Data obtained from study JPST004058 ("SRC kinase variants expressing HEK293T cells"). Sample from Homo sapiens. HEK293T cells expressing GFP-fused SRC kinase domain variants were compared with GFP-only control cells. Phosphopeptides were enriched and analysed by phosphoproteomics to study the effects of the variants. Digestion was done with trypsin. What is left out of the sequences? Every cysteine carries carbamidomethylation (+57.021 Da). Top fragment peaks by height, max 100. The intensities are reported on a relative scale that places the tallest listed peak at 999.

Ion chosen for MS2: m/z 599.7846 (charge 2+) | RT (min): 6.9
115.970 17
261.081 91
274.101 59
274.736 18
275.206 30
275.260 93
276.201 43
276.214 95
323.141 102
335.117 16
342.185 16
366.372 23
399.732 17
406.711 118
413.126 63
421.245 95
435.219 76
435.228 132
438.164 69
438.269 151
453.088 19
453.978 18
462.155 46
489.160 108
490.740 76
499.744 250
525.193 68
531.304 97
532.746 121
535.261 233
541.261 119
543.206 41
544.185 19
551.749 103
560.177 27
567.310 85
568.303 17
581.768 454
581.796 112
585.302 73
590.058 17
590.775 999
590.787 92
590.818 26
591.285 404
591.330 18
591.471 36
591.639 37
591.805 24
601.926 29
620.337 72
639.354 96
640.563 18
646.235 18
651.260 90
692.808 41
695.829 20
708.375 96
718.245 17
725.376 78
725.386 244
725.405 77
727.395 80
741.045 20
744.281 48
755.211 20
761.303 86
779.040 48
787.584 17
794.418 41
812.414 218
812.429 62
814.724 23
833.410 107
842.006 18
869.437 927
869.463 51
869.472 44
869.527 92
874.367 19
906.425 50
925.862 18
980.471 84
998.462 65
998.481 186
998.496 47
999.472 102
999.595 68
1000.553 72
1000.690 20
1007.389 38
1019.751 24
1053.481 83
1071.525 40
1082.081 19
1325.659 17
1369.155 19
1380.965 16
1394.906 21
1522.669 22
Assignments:
y_2 275.206
y_3 438.269
y_4 567.310
y_6 725.386
y_7 812.414
y_7²⁺ 406.711
y_8 869.437
y_8²⁺ 435.219
y_9 998.481
y_9²⁺ 499.744
y_10²⁺ 535.261
b_8 761.303
y_3-NH3 421.245
y_5-H2O 620.337
y_7-H2O 794.418
y_9-H2O 980.471
y_9-H2O²⁺ 490.740
b_6-H2O 543.206
precursor-H2O²⁺ 590.775
EGS internal 274.101
Hits:
#1 EAEGSSAEYKK (0.99)
PTMs: none; Molecular formula: C50H79N13O21; Precursor mass error: +2.8 ppm; Explained intensity: 46%; Bonds covered: 8 of 10; Protein match: Nuclear autoantigenic sperm protein (NASP, P49321); Protein positions: 627-637; Taxon: Homo sapiens